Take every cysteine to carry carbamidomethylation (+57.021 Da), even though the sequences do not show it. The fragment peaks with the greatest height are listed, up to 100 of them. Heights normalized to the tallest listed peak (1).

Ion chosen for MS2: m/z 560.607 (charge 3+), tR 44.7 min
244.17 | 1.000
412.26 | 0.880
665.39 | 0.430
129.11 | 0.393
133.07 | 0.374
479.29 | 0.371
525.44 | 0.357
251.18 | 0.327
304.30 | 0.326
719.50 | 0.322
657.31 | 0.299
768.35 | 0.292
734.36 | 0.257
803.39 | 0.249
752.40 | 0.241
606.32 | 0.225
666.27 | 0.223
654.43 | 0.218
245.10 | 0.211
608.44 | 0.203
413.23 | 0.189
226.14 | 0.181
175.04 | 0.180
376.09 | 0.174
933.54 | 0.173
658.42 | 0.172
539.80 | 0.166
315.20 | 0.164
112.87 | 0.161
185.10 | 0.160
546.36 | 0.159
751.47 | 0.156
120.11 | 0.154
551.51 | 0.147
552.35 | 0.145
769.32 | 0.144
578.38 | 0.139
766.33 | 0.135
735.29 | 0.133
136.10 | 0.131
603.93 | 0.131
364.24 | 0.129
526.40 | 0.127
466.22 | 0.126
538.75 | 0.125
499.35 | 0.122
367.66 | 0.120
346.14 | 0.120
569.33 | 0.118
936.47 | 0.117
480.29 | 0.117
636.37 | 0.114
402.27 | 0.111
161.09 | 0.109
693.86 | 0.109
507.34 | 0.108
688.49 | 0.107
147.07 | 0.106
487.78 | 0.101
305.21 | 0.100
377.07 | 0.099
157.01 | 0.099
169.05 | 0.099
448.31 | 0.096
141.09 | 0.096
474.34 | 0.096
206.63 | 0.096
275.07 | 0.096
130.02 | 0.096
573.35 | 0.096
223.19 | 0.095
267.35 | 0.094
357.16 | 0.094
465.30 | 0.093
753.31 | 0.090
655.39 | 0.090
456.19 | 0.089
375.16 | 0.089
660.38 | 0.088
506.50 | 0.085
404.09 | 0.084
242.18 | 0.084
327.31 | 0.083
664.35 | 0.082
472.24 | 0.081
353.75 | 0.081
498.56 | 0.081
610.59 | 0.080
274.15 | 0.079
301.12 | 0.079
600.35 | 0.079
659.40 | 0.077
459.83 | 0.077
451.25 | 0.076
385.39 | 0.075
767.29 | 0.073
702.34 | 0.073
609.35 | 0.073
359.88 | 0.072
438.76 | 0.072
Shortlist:
* HLLDEGSCNELPAPK	99%
Formula: C71H114N20O25S; Calculated monoisotopic mass: 1678.7985 Da; Explained intensity: 37%; Backbone bonds with an ion: 11 of 14; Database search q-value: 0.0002; Protein: Acetyl-coenzyme A carboxylase carboxyl transferase subunit beta (accD, A0A147J3F0); Protein positions: 63-77; Order not shown by the fragments: H1-L2, E5-G6, C8-N9
What each peak is:
129.11	y1-H2O
147.07	y1
223.19	a2
244.17	y2
251.18	b2
315.20	y3
364.24	b3
412.26	y4
413.23	y4 isotope
451.25	a4
479.29	b4
480.29	b4 isotope
507.34	y5-H2O
525.44	y5
526.40	y5 isotope
578.38	b10^2+
636.37	y6-H2O
654.43	y6
655.39	y6 isotope
665.39	b6
666.27	b6 isotope
752.40	b7
753.31	b7 isotope

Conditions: Species listed for the study: Rhizobium sp. Leaf68 and Sphingomonas sp. Leaf257. The peptides come from proteins digested with trypsin. Acquired on Orbitrap Fusion with HCD. Fragments were measured at unit resolution, so match them within 0.5 m/z.